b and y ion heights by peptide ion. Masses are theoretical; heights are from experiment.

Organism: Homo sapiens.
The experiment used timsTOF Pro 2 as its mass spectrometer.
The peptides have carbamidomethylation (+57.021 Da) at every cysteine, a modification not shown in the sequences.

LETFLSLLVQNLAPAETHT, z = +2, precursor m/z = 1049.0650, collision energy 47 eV
604.334	937	b5
655.305	640	y6
726.342	780	y7
917.534	843	b8
953.469	796	y9
1180.596	999	y11
1293.680	968	y12

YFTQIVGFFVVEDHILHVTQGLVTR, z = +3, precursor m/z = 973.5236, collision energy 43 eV
311.139	999	b2
412.187	296	b3
540.245	432	b4
562.333	311	y10++
653.329	286	b5
752.398	587	b6
774.447	241	y7
809.419	276	b7
858.973	432	y15++
908.507	246	y16++
956.488	472	b8
982.042	582	y17++
1010.574	246	y9
1055.576	231	y18++
1084.087	351	y19++
1103.556	457	b9
1123.658	191	y10
1133.621	321	y20++
1187.615	602	b20++
1190.163	226	y21++
1202.625	120	b10
1254.192	356	y22++
1304.716	607	y23++

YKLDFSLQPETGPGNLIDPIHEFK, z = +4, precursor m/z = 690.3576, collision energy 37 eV
292.166	999	b2
443.227	614	y7++
520.277	471	b4
560.283	778	y4
641.843	828	y11++
667.345	428	b5
673.367	421	y5
690.346	728	b12++
690.370	757	y12++
718.880	414	y13++
754.377	978	b6
769.404	763	y14++
770.420	557	y6
833.925	614	y15++
867.461	457	b7
882.452	378	y16++
885.446	621	y7
995.520	428	b8
998.531	414	y8
1043.528	735	b19++
1168.600	364	b21++
1282.679	71	y11
1379.732	164	y12
1436.753	357	y13

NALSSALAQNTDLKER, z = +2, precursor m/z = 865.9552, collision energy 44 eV
299.171	636	b3
304.162	462	y2
386.203	999	b4
544.273	553	b6
545.341	416	y4
657.357	734	b7
660.367	416	y5
728.394	833	b8
761.415	325	y6
856.452	795	b9
875.458	810	y7
1003.517	636	y8
1074.554	409	y9
1186.570	416	b12
1187.638	401	y10
1258.675	151	y11
1299.654	696	b13
1345.707	242	y12
1432.739	447	y13
1545.823	68	y14

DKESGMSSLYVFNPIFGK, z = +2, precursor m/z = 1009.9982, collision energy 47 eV
351.203	866	y3
460.204	907	b4
464.287	999	y4
561.340	703	y5
648.266	703	b6
675.382	979	y6
735.298	204	b7
822.330	540	b8
822.451	122	y7
921.519	642	y8
935.414	642	b9
1084.583	693	y9
1098.477	326	b10
1197.546	612	b11
1197.667	377	y10
1344.614	438	b12
1371.731	877	y12